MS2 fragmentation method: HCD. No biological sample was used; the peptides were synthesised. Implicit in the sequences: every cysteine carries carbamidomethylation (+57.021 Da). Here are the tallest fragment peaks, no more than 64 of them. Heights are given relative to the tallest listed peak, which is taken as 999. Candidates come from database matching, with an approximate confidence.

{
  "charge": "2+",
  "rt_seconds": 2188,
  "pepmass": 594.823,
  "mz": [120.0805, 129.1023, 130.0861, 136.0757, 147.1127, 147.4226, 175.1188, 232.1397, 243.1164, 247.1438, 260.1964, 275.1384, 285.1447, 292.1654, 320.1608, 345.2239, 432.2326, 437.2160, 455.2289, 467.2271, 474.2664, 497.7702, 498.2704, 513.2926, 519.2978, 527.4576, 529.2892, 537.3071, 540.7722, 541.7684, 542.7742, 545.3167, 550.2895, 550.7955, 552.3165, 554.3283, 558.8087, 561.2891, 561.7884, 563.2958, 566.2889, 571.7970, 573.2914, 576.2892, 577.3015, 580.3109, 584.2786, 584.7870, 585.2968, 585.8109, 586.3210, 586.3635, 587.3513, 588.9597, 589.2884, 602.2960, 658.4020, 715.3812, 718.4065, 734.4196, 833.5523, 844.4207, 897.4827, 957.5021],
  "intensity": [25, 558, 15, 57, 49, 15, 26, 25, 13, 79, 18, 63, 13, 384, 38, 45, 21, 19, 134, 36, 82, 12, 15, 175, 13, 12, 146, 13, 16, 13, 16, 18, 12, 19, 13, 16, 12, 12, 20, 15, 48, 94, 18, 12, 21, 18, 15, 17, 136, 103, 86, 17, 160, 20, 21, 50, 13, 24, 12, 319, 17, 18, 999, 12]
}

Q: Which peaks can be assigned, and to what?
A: 897.4827 -> y7; 292.1654 -> b2; 734.4196 -> y6; 513.2926 -> y8++; 587.3513 -> y5; 455.2289 -> b3; 474.2664 -> y4; 275.1384 -> b2-NH3; 136.0757 -> imm. Y; 602.2960 -> b4; 345.2239 -> y3; 175.1188 -> y1; 120.0805 -> imm. F; 232.1397 -> y2; 715.3812 -> b5; 437.2160 -> b3-H2O; 844.4207 -> b6; 552.3165 -> KYFL internal; 957.5021 -> b7

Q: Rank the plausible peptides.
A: YKYFLELGR
Probability: 99%

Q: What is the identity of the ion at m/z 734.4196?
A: m/z 734.4196: y6, the last 6 residues (FLELGR), charge 1+.

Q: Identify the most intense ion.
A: Peak m/z 897.4827 -> y7: the last 7 residues (YFLELGR), charge 1+.